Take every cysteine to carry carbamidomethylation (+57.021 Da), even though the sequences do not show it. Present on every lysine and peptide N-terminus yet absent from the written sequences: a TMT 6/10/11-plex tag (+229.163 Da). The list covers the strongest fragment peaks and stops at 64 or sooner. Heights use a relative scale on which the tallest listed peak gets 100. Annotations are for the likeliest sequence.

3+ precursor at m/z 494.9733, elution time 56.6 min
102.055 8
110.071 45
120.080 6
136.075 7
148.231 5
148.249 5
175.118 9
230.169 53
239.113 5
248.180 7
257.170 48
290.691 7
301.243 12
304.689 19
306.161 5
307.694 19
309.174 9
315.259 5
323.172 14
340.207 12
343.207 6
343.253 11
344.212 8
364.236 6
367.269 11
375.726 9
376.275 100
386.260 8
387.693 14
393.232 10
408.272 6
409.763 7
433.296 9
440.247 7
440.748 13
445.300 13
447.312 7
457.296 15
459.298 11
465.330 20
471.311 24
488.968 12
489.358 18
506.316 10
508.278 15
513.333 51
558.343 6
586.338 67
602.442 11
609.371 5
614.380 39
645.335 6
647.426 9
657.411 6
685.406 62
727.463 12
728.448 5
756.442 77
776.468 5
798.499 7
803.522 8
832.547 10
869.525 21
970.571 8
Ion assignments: {"376.275": "y1+", "756.442": "b5+", "586.338": "b3+", "685.406": "b4+", "230.169": "intact tag", "513.333": "y2+", "257.170": "y2++", "110.071": "imm. H", "614.380": "y3+", "869.525": "b6+", "307.694": "y3++", "457.296": "b2+", "727.463": "y4+", "488.968": "prec-H2O+++", "970.571": "b7+", "344.212": "b1+", "102.055": "imm. E", "798.499": "y5+", "657.411": "a4+", "558.343": "a3+", "364.236": "y4++", "239.113": "int TH", "728.448": "a5+"}
Candidates:
1) NLEVALTHK | 0.99
Precursor error: +0.6 ppm | Explained intensity: 63% | Backbone bonds with an ion: 8 of 8 | Source protein: SH3 domain-containing protein (MIA3, A0ABI7W3I9) | Residues: 1394-1402 | Taxon: Felis catus | Measured neutral mass: 1481.898 Da

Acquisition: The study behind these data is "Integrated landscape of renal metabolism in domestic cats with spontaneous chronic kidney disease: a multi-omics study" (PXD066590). The biological source of the sample is Felis catus. The sample: material: kidney cortex. The proteins underwent trypsin digestion. Instrument | Orbitrap Fusion Lumos.